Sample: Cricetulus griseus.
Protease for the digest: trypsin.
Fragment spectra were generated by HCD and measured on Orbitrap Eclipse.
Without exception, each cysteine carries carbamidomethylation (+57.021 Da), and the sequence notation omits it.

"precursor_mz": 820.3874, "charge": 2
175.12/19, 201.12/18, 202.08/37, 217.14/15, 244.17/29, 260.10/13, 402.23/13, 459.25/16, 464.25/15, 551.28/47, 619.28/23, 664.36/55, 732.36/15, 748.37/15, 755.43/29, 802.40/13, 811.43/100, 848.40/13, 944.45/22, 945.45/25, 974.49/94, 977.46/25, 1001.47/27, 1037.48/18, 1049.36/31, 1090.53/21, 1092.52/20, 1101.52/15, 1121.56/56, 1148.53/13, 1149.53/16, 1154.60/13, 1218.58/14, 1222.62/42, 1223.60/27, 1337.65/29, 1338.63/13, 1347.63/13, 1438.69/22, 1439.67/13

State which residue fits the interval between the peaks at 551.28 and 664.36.
That is a gap of 113.08, so it matches leucine or isoleucine (L/I) (residue mass 113.08).

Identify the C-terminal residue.
It is arginine (R).

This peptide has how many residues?
Peptide length = 14 residues.

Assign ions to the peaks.
175.12 (y1 +R), 464.25 (y4 +STT), 551.28 (y5 +S), 664.36 (y6 +I), 811.43 (y7 +F), 974.49 (y8 +Y), 1121.56 (y9 +F), 1222.62 (y10 +T), 1337.65 (y11 +D), 1438.69 (y12 +T), 202.08 (b2 +SN), 201.12 (int(IS))

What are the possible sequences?
- SNTDTFYFISSTTR - high, 90%
Likely also present: DMHGDSEYNIM(ox)FGPDICGPGTK (3+), giving 402.23 (y4), 459.25 (y5), 619.28 (y6), 944.45 (y9), 1001.47 (y10), 1049.36 (b9)